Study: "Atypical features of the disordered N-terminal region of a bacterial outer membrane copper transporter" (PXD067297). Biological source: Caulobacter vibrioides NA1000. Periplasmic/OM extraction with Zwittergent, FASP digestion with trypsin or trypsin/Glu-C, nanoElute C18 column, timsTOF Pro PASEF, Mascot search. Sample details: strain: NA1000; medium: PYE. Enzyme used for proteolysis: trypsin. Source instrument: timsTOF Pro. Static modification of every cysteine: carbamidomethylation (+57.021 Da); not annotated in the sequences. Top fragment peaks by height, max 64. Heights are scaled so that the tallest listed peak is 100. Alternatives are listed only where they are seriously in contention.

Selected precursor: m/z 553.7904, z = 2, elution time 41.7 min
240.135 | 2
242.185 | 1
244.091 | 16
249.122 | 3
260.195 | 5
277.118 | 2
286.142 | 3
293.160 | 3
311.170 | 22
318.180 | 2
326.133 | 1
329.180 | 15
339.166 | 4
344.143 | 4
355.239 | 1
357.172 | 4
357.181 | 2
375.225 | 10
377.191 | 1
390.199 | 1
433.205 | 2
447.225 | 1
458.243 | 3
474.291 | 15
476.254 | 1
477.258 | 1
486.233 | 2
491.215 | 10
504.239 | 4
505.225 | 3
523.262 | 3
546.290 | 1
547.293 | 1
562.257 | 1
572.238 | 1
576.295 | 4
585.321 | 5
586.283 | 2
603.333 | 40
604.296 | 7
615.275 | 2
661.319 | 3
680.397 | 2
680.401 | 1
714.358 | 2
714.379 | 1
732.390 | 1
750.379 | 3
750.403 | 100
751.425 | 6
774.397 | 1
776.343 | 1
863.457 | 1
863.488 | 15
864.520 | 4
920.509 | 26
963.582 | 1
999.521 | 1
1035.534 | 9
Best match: ADGLFEVDLK (very high, 99%)
Modifications: none; Molecular formula: C50H79N11O17; Precursor mass error: +0.6 ppm; Intensity explained: 78%; From protein: Protein-export protein SecB (secB, B8GW20); Position in protein: 63-72; Protein's organism: Caulobacter vibrioides; Observed mass: 1105.566 Da
Peak annotations: y2-H2O = 242.185, b3 = 244.091, int. FE-CO = 249.122, y2 = 260.195, int. FE = 277.118, y5-H2O²⁺ = 293.160, int. GLF = 318.180, int. EVD-H2O = 326.133, a4 = 329.180, b4-H2O = 339.166, int. EVD = 344.143, b4 = 357.181, y3 = 375.225, int. LFE = 390.199, int. DGLF = 433.205, int. GLFE = 447.225, y4 = 474.291, b5-H2O = 486.233, int. FEVD = 491.215, b5 = 504.239, y5-H2O = 585.321, y5 = 603.333, b6-H2O = 615.275, b7-H2O = 714.358, y6-H2O = 732.390, y6 = 750.403, y7 = 863.488, y8 = 920.509, y9 = 1035.534